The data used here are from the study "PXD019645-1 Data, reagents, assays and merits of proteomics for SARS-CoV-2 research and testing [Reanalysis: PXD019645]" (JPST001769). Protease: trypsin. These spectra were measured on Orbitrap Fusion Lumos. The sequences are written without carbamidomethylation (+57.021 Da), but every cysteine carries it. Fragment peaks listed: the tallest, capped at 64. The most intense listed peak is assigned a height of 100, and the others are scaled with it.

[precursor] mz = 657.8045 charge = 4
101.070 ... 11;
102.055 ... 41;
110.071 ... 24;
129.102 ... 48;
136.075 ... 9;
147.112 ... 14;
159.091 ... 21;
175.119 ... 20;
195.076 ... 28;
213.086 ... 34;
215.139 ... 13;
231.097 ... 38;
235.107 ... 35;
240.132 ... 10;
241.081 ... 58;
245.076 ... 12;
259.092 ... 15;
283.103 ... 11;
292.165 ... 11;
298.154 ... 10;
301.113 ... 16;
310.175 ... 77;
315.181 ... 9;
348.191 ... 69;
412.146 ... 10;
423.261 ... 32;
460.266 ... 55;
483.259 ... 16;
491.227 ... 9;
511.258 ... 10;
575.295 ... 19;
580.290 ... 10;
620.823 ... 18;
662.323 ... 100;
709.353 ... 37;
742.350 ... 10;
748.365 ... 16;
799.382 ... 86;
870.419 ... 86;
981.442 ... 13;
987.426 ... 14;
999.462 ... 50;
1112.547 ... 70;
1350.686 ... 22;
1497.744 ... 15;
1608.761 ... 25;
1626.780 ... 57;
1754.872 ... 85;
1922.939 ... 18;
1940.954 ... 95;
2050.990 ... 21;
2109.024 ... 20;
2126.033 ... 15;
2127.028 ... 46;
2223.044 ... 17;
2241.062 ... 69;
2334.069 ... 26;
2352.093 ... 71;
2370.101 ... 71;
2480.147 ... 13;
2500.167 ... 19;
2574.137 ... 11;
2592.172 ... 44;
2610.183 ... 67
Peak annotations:
- 101.070: imm. Q
- 102.055: a1+
- 110.071: imm. H
- 159.091: imm. W
- 175.119: y1+
- 231.097: a2+
- 241.081: b2-H2O+
- 245.076: internal ED
- 259.092: b2+
- 301.113: internal DGQ
- 315.181: internal WK
- 460.266: y3+
- 491.227: y8-H2O++
- 575.295: y4+
- 620.823: y10++
- 662.323: y5+
- 709.353: y17+++
- 799.382: y6+
- 870.419: y7+
- 981.442: y8-H2O+
- 999.462: y8+
- 1112.547: y9+
- 1350.686: y11-H2O+
- 1497.744: y12+
- 1608.761: y13-H2O+
- 1626.780: y13+
- 1754.872: y14+
- 1922.939: y15-H2O+
- 1940.954: y15+
- 2050.990: y16-H2O+
- 2109.024: y17-NH3+
- 2126.033: y17+
- 2223.044: y18-H2O+
- 2241.062: y18+
- 2352.093: y19-H2O+
- 2370.101: y19+
Candidates, best first:
1. EEEDGQWKEEQKLEAHSDWVR (0.99)
Modified residues: none
Chemical formula: C113H166N32O41
Precursor mass error: +0.0 ppm
Matched intensity: 66%
Backbone bonds with an ion: 16 of 20
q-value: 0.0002
Order not fixed by the main ion series: G5-Q6, E10-Q11, W19-V20